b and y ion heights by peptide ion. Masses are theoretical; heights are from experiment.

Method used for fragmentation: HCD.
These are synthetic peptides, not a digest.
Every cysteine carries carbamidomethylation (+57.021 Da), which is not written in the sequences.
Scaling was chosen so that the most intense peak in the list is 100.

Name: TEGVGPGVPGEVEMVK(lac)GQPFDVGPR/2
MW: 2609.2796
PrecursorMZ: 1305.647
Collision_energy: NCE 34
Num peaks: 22
175.1190 7 y1
231.0975 8 b2
272.1717 7 y2
288.1190 14 b3
329.1932 13 y3
387.1874 4 b4
428.2616 51 y4
541.2617 5 b6
543.2885 6 y5
598.2831 12 b7
697.3515 16 b8
787.4097 43 y7
915.4683 5 y8
957.4749 13 y17++
972.4897 35 y9
1172.6058 35 y10
1271.6743 17 y11
1402.7147 18 y12
1531.7573 22 y13
1630.8258 10 y14
1816.8898 4 y16
1913.9426 100 y17

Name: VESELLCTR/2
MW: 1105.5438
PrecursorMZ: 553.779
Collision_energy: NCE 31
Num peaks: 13
175.1190 35 y1
229.1183 49 b2
276.1666 3 y2
316.1503 12 b3
331.6863 7 y5++
436.1973 23 y3
445.1929 5 b4
549.2814 31 y4
662.3654 30 y5
791.4080 8 y6
878.4400 100 y7
932.4393 1 b8
1007.4826 15 y8

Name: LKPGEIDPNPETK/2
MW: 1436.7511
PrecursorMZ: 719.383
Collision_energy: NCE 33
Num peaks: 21
147.1128 9 y1
242.1863 15 b2
248.1605 19 y2
339.2391 1 b3
343.1794 1 y6++
377.2031 1 y3
377.2107 1 b7++
474.2558 30 y4
525.3031 1 b5
588.2988 5 y5
598.7933 56 y11++
662.8408 7 y12++
685.3515 100 y6
753.4141 4 b7
800.3785 21 y7
913.4625 13 y8
964.5098 4 b9
1042.5051 7 y9
1099.5266 25 y10
1190.6052 2 b11
1196.5793 72 y11

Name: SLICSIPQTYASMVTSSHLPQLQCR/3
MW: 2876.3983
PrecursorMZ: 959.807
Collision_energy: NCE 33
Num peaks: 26
175.1190 7 y1
201.1234 31 b2
314.2074 20 b3
335.1496 3 y2
463.2082 8 y3
474.2381 5 b4
561.2701 14 b5
576.2922 4 y4
704.3508 4 y5
801.4036 85 y6
914.4877 18 y7
989.9773 9 y17++
1051.5465 13 y8
1054.0066 3 y18++
1102.5330 100 y19++
1138.5786 13 y9
1159.0751 7 y20++
1202.5911 4 y21++
1225.6106 18 y10
1282.6063 4 y22++
1326.6583 33 y11
1425.7267 14 y12
1556.7672 8 y13
1643.7992 15 y14
1714.8363 10 y15
1877.8997 5 y16

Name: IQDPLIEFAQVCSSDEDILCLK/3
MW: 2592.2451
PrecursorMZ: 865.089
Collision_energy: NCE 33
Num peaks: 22
147.1128 33 y1
242.1499 26 b2
260.1969 20 y2
357.1768 30 b3
420.2275 64 y3
454.2296 15 b4
533.3116 52 y4
567.3137 31 b5
646.3956 34 y5
680.3978 57 b6
761.4226 20 y6
809.4404 57 b7
890.4652 25 y7
956.5088 30 b8
1005.4921 31 y8
1027.5459 15 b9
1092.5242 48 y9
1155.6045 17 b10
1179.5562 74 y10
1339.5868 100 y11
1438.6553 42 y12
1566.7139 7 y13

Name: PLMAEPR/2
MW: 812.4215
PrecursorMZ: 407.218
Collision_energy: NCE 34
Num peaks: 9
175.1190 25 y1
211.1441 30 b2
272.1717 97 y2
342.1846 3 b3
401.2143 2 y3
413.2217 2 b4
472.2514 29 y4
603.2919 100 y5
716.3760 65 y6

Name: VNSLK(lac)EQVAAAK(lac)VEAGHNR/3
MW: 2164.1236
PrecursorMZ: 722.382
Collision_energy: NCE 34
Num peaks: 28
175.1190 74 y1
214.1186 47 b2
289.1619 20 y2
301.1506 33 b3
414.2347 14 b4
426.2208 12 y3
483.2422 28 y4
491.7569 6 y8++
527.2755 6 y9++
554.2794 50 y5
562.7940 7 y10++
598.3126 16 y11++
614.3508 6 b5
647.8467 10 y12++
683.3220 80 y6
711.8760 10 y13++
776.3973 17 y14++
782.3904 87 y7
876.4554 18 y15++
970.5204 12 b8
976.5134 10 y17++
982.5065 58 y8
1053.5436 76 y9
1124.5807 79 y10
1195.6178 100 y11
1294.6863 32 y12
1422.7448 14 y13
1551.7874 11 y14

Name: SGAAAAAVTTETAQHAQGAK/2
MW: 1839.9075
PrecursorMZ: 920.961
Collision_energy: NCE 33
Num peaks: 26
145.0608 6 b2
147.1128 5 y1
216.0979 28 b3
275.1714 7 y3
287.1350 26 b4
358.1721 39 b5
403.2299 6 y4
429.2092 36 b6
474.2671 17 y5
500.2463 41 b7
599.3148 10 b8
611.3260 28 y6
621.8073 5 y12++
671.3415 6 y13++
739.3846 9 y7
742.3786 7 y15++
810.4217 10 y8
911.4694 24 y9
1040.5120 19 y10
1141.5596 31 y11
1242.6073 100 y12
1341.6757 50 y13
1412.7129 36 y14
1483.7500 21 y15
1554.7871 6 y16
1625.8242 3 y17

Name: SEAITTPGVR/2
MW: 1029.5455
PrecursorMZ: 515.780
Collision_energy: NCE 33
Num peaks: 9
175.1190 37 y1
217.0819 18 b2
274.1874 100 y2
288.1190 12 b3
428.2616 6 y4
529.3093 4 y5
630.3569 21 y6
743.4410 7 y7
814.4781 9 y8

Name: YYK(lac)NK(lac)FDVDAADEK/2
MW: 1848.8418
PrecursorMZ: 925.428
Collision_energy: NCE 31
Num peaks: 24
147.1128 24 y1
276.1554 52 y2
327.1339 26 b2
391.1823 52 y3
462.2195 42 y4
527.2500 80 b3
533.2566 69 y5
605.2853 2 y10++
641.2930 16 b4
648.2835 64 y6
659.3035 5 b9++
662.3068 2 y11++
730.3406 4 b11++
747.3519 36 y7
762.3648 18 y12++
841.4091 25 b5
843.8965 1 y13++
862.3788 67 y8
988.4775 2 b6
1009.4473 100 y9
1209.5634 41 y10
1323.6063 52 y11
1523.7224 15 y12
1686.7858 1 y13

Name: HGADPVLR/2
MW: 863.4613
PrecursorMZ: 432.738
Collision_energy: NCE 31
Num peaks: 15
175.1190 64 y1
191.0795 1 b4++
195.0876 31 b2
266.1248 7 b3
288.2030 3 y2
345.6821 1 b7++
381.1517 40 b4
387.2714 1 y3
478.2045 1 b5
484.3242 100 y4
577.2729 6 b6
599.3511 5 y5
670.3882 11 y6
690.3569 4 b7
727.4097 57 y7